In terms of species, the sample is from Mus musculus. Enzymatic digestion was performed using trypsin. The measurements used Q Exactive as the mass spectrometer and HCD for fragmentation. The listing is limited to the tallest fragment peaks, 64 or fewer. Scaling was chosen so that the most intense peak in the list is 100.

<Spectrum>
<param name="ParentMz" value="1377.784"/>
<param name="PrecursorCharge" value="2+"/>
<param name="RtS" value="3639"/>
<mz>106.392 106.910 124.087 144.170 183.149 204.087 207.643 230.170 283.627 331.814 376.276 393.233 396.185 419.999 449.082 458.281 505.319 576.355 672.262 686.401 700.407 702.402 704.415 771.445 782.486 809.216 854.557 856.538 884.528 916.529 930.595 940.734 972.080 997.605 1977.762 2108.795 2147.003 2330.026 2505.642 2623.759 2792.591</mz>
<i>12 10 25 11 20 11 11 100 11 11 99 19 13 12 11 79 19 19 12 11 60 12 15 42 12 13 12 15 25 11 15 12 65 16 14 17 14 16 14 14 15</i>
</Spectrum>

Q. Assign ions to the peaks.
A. 376.276 is y1 +K[+229.1629] | 505.319 is y2 +E | 576.355 is y3 +A | 704.415 is y4 +Q | 458.281 is b1 +[+229.1629]-K[+100.0160] | 700.407 is b3 +LE | 771.445 is b4 +A | 884.528 is b5 +L | 997.605 is b6 +L | 686.401 is y4-H2O | 856.538 is a5 | 230.170 is tag ion

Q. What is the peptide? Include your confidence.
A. [+229.1629]-K[+100.0160]LEALLQGGEVEEVILQAEK[+229.1629] [probable]

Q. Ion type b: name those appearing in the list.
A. b1, b3, b4, b5 and b6.

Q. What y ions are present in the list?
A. y1, y2, y3 and y4.